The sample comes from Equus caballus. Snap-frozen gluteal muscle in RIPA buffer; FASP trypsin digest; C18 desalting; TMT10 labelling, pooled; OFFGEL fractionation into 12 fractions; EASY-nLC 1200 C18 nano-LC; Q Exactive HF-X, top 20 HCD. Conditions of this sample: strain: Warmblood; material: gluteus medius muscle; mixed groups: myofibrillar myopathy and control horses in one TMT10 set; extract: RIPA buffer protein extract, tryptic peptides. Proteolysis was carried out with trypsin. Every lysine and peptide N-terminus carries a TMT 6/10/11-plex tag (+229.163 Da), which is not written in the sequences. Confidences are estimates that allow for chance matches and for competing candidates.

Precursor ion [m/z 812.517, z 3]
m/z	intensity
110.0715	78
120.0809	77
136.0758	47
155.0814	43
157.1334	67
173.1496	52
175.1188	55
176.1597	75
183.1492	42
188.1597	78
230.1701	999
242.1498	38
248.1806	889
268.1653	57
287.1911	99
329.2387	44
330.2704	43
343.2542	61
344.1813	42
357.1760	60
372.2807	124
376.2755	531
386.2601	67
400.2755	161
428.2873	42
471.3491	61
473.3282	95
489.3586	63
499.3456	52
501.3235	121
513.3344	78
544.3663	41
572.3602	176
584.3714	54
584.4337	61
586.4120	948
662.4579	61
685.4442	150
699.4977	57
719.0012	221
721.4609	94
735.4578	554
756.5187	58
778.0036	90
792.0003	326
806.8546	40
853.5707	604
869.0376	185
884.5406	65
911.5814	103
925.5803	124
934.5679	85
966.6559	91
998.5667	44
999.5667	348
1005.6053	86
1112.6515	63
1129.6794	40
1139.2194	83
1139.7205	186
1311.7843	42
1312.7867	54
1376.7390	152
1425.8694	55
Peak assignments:
- y1 +K, 376.2755
- y2 +I, 489.3586
- y3 +P, 586.4120
- y4 +I, 699.4977
- y5 +G, 756.5187
- y6 +P, 853.5707
- y7 +L, 966.6559
- y8 2+ +K, 662.4579
- y9 2+ +I, 719.0012
- b1 +G, 287.1911
- b2 +I, 400.2755
- b3 +T, 501.3235
- b4 +A, 572.3602
- b5 +L, 685.4442
- b7 +QA, 884.5406
- b8 +D, 999.5667
- b9 +I, 1112.6515
- b10 2+ +K, 735.4578
- b11 2+ +L, 792.0003
- b13 2+ +PG, 869.0376
- b14 2+ +I, 925.5803
- y2-H2O, 471.3491
- a2, 372.2807
- a3, 473.3282
- a4, 544.3663
- precursor-NH3 3+, 806.8546
- int PG, 155.0814
- int LQ, 242.1498
- int LPG, 268.1653
- int IKL, 584.4337
- intact tag, 230.1701
Proposed sequence: GITALQADIKLPGIPIK, probability 99%
PTMs: only the fixed ones
Elemental formula: C105[13C]12H202N23[15N]3O28
Intensity explained: 68%
Source protein: Polyribonucleotide nucleotidyltransferase 1, mitochondrial (PNPT1, F6TCK1)
Residues: 553-569
Protein's organism: Equus caballus
Precursor neutral mass: 2434.529 Da
Residues the ladder does not order: Q6-A7